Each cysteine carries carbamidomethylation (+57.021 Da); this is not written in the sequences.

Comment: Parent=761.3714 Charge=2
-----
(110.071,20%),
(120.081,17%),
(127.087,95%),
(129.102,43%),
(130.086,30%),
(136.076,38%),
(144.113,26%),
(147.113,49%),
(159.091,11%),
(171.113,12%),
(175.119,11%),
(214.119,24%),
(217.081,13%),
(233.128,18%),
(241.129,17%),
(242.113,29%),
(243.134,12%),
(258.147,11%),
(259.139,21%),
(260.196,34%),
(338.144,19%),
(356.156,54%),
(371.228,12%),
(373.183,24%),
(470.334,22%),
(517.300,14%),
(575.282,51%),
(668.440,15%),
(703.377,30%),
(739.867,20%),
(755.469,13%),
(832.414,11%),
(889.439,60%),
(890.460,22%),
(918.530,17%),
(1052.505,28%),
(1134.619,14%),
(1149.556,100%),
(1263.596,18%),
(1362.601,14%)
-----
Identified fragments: 147.113 y(1), 260.196 y(2), 517.300 y(4), 703.377 y(5), 832.414 y(6), 889.439 y(7), 1052.505 y(8), 1149.556 y(9), 575.282 y(9)(2+), 1263.596 y(10), 259.139 b(2), 373.183 b(3), 129.102 y(1)-H2O, 130.086 y(1)-NH3, 371.228 y(3)-H2O, 241.129 b(2)-H2O, 242.113 b(2)-NH3, 356.156 b(3)-NH3, 144.113 a(1), 243.134 int(EI), 136.076 immonium Y, 159.091 immonium W
Match: (carb)-KSNPYGEWQEIK
Posterior probability: 0.98
Lower-ranked matches: none found
Mods: carbamylation on the N-terminus; Molecular formula: C68H100N18O22; Monoisotopic mass: 1520.7260 Da; Matched intensity: 65%; Protein match: WW domain-binding protein 4 (WBP4, O75554); Location: 290-301; Protein's organism: Homo sapiens; Precursor neutral mass: 1520.728 Da

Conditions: The specimen is from Homo sapiens. Sample conditions: strain: LoVo. Proteins were digested with trypsin. Fragmented by HCD.